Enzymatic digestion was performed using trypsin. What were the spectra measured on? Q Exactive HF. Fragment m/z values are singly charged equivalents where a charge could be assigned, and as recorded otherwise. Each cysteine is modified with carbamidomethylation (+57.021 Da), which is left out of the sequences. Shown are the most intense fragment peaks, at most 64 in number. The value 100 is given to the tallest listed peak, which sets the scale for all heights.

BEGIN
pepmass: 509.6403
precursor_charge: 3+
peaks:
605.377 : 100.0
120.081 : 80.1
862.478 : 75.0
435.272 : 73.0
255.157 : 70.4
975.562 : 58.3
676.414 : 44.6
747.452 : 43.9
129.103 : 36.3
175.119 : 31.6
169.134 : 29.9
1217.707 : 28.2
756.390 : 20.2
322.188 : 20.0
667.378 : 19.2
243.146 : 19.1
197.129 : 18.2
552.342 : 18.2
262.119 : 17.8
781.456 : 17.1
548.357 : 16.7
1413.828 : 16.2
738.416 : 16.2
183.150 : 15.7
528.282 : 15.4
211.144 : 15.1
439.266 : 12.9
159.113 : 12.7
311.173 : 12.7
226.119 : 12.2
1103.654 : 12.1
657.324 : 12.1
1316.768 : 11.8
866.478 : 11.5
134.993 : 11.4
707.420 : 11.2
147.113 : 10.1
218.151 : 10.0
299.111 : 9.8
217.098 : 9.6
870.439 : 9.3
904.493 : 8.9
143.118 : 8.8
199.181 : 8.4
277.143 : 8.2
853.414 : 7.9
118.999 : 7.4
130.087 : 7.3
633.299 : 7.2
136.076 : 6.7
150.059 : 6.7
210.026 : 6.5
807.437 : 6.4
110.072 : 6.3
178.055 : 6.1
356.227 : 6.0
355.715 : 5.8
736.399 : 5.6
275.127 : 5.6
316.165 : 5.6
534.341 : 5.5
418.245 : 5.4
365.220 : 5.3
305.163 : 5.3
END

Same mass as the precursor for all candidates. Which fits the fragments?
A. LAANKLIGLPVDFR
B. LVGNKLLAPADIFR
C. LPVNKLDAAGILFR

C, that is, LPVNKLDAAGILFR. Matched b and y ions: 4 for A, 6 for B and 15 for C.

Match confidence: 0.99
Ion assignments:
175.119  y1 +R
322.188  y2 +F
435.272  y3 +L
548.357  y4 +I
605.377  y5 +G
676.414  y6 +A
747.452  y7 +A
862.478  y8 +D
975.562  y9 +L
1103.654  y10 +K
1217.707  y11 +N
1316.768  y12 +V
1413.828  y13 +P
707.420  y13^2+
211.144  b2 +LP
305.163  y2-NH3
418.245  y3-NH3
534.341  b5-H2O
183.150  a2
169.134  int(PV-CO)
197.129  int(PV)
243.146  int(NK)
311.173  int(PVN)
356.227  int(NKL)
439.266  int(PVNK)
667.378  int(PVNKLD)
120.081  imm. F